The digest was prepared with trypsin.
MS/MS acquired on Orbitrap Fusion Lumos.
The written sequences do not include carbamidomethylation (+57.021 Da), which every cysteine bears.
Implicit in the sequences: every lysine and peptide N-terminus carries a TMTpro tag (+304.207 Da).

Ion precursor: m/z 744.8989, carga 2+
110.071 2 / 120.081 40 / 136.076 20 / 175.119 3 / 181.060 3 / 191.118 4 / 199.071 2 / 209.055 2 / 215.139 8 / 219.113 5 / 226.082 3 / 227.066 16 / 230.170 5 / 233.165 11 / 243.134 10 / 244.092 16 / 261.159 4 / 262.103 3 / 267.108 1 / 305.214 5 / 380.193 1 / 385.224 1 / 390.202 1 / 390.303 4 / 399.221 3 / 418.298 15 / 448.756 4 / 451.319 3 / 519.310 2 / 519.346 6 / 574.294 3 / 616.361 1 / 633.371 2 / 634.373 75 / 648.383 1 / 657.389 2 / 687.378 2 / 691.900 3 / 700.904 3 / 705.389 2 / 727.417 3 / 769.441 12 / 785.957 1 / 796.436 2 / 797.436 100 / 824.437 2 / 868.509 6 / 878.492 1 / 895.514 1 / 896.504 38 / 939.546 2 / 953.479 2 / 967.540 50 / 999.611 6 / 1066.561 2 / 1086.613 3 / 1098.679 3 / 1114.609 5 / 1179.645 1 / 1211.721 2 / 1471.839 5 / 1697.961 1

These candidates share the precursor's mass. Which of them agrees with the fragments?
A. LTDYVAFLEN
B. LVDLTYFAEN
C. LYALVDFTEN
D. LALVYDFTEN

Candidate A, LTDYVAFLEN. Matched b and y fragment ions: 8 for A, 2 for B, 2 for C and 2 for D.

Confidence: firm, 99%
Marked peaks: 262.103 -> y2 +EN | 418.298 -> b1 +L | 519.346 -> b2 +T | 634.373 -> b3 +D | 797.436 -> b4 +Y | 896.504 -> b5 +V | 967.540 -> b6 +A | 1114.609 -> b7 +F | 244.092 -> y2-H2O | 616.361 -> b3-H2O | 878.492 -> b5-H2O | 390.303 -> a1 | 769.441 -> a4 | 868.509 -> a5 | 939.546 -> a6 | 1086.613 -> a7 | 191.118 -> int. AF-CO | 215.139 -> int. LE-CO | 219.113 -> int. AF | 233.165 -> int. FL-CO | 243.134 -> int. LE | 261.159 -> int. FL | 390.202 -> int. FLE | 120.081 -> imm(F) | 136.076 -> imm(Y) | 305.214 -> cleaved tag
Likely co-fragmented peptide: KFDVNTSAVQVLIEHIGNLDR (4+, m/z 744.92): 175.119 -> y1 | 574.294 -> y5 | 687.378 -> y6 | 824.437 -> y7 | 953.479 -> y8 | 999.611 -> b3 | 1066.561 -> y9 | 1098.679 -> b4 | 1179.645 -> y10 | 1471.839 -> b8